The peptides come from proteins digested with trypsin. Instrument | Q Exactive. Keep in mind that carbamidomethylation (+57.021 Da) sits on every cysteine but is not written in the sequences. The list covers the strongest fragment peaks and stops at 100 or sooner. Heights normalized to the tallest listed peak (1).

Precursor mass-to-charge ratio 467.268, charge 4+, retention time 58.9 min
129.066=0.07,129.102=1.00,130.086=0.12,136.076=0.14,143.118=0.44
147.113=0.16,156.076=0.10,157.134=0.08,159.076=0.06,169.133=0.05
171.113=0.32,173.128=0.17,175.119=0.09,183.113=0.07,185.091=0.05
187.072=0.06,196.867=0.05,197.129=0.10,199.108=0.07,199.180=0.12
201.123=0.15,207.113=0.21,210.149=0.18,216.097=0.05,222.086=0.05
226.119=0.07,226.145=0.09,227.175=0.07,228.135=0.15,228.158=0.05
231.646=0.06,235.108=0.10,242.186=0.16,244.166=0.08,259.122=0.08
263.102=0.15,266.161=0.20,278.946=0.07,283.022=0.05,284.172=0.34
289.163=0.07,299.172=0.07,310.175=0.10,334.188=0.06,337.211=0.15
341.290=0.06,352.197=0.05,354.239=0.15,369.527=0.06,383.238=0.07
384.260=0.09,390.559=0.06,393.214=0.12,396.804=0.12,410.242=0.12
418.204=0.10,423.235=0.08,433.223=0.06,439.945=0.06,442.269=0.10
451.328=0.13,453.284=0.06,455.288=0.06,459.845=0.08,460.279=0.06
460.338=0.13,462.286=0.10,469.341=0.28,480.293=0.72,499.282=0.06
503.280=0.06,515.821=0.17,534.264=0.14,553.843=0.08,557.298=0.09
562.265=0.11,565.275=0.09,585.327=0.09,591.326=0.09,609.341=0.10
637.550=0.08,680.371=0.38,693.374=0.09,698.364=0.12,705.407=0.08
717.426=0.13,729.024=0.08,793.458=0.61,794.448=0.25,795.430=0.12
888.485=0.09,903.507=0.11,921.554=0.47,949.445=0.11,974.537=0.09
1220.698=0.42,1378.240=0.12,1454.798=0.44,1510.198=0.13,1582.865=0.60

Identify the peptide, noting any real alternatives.
LGLGASFDALKLAEPVHK (prob. 0.99)

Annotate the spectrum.
y1-H2O at 129.102 | y4 at 480.293 | y7 at 793.458 | b16 at 1582.865 | y8 at 921.554 | a2 at 143.118 | y13 at 1454.798 | y11 at 1220.698 | y6 at 680.371 | y2 at 284.172 | b2 at 171.113 | y2-H2O at 266.161 | y1 at 147.113 | int. GLG at 228.135 | y1-NH3 at 130.086 | int. KLAE at 442.269 | y5 at 609.341 | y5-H2O at 591.326 | b12-NH3++ at 585.327 | y3 at 383.238 | int. GLGA at 299.172 | b6 at 499.282 | int. PVH at 334.188 | int. GAS at 216.097

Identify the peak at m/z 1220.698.
Peak at m/z 1220.698, assigned y11: the last 11 residues (DALKLAEPVHK), charge 1+.

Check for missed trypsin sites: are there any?
After K11; 1 in total.